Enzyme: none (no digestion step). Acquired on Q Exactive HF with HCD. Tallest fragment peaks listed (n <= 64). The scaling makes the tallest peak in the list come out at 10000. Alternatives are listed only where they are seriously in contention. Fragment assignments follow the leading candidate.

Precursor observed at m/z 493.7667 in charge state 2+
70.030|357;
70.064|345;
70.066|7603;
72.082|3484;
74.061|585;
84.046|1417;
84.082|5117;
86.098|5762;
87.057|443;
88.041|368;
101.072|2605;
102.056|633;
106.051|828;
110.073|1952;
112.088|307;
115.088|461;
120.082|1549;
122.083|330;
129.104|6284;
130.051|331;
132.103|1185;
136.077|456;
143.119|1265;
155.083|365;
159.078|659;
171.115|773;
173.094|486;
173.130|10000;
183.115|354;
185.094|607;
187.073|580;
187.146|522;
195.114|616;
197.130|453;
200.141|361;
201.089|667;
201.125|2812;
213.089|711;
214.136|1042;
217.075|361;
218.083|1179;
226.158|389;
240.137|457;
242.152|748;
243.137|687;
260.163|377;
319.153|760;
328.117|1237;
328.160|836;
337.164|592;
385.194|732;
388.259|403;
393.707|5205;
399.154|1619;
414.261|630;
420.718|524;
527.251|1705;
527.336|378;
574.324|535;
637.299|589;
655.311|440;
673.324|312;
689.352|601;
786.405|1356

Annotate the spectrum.
y1 +L 132.103, y2 +Q 260.163, y3 +K 388.259, y5 +DA 574.324, y6 +D 689.352, y7 +P 786.405, y7^2 393.707, b2 +TV 201.125, y2-H2O 242.152, y2-NH3 243.137, y7-NH3^2 385.194, b2-H2O 183.115, a1 74.061, a2 173.130, PDD internal 328.117, PDDA internal 399.154, PDDAK internal 527.251, PDDAKQ internal 655.311, imm. P 70.064, imm. V 72.082, imm. Q-NH3 84.046, imm. K-NH3 84.082, imm. L/I 86.098, imm. D 88.041, imm. Q 101.072

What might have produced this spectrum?
TVPDDAKQL
Match confidence: firm, 99%

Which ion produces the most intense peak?
The ion a2 accounts for m/z 173.130: the first 2 residues (TV), charge 1+, minus CO.

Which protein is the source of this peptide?
Enhancer of filamentation 1 (NEDD9, Q14511), residues 537 to 545.